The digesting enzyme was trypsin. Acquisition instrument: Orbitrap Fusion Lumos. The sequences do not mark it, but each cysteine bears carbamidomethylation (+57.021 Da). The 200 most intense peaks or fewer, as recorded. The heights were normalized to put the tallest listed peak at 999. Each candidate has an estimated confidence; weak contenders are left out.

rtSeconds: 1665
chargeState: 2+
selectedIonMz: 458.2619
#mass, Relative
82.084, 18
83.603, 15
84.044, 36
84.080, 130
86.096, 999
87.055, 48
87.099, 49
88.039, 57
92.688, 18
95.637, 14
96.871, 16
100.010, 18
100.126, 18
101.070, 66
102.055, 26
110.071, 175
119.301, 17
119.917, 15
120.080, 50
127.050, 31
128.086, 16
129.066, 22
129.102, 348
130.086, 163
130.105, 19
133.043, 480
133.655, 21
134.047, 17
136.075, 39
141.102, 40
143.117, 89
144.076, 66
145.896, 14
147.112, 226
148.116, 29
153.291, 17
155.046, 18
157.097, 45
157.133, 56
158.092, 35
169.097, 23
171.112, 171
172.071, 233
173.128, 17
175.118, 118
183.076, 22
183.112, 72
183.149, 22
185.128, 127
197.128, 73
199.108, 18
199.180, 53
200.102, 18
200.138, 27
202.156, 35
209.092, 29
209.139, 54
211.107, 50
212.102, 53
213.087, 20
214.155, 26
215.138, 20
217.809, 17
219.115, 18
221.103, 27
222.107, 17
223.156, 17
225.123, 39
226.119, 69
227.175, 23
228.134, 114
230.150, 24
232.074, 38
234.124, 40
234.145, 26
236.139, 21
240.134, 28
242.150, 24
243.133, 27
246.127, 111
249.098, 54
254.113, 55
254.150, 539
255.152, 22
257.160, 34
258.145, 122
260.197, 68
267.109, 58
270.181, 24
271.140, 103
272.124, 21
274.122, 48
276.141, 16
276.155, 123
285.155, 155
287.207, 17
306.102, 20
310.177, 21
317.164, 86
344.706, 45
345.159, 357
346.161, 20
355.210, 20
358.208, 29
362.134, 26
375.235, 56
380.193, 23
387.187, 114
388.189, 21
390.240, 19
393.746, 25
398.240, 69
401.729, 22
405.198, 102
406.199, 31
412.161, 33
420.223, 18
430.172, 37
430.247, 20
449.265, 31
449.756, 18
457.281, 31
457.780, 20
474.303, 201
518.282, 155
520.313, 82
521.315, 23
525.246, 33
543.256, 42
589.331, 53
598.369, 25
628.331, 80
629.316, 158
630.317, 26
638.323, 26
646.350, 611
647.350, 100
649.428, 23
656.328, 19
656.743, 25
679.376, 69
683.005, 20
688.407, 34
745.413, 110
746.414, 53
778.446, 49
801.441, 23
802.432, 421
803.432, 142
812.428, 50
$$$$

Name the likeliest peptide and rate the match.
LGVQIEEK - high, 99%

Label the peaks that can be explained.
84.044 → imm E-H2O
84.080 → imm K-NH3
86.096 → imm L/I
87.099 → imm L/I iso1
101.070 → imm Q
102.055 → imm E
129.102 → y1-H2O
130.086 → y1-NH3
130.105 → y1-H2O iso1
143.117 → a2
147.112 → y1
148.116 → y1 iso1
171.112 → b2
258.145 → y2-H2O
270.181 → b3
276.155 → y2
285.155 → int GVQ
387.187 → y3-H2O
388.189 → y3-H2O iso1
398.240 → b4
405.198 → y3
406.199 → y3 iso1
518.282 → y4
628.331 → y5-H2O
629.316 → y5-NH3
630.317 → y5-NH3 iso1
745.413 → y6
746.414 → y6 iso1
802.432 → y7
803.432 → y7 iso1

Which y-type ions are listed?
y1, y2, y3, y4, y6 and y7.

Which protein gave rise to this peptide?
UDP-N-acetylglucosamine 1-carboxyvinyltransferase (murA, A0A246EV77), residues 276 to 283.

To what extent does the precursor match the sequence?
The m/z should be 458.2609 in theory, so the error is +2.1 ppm.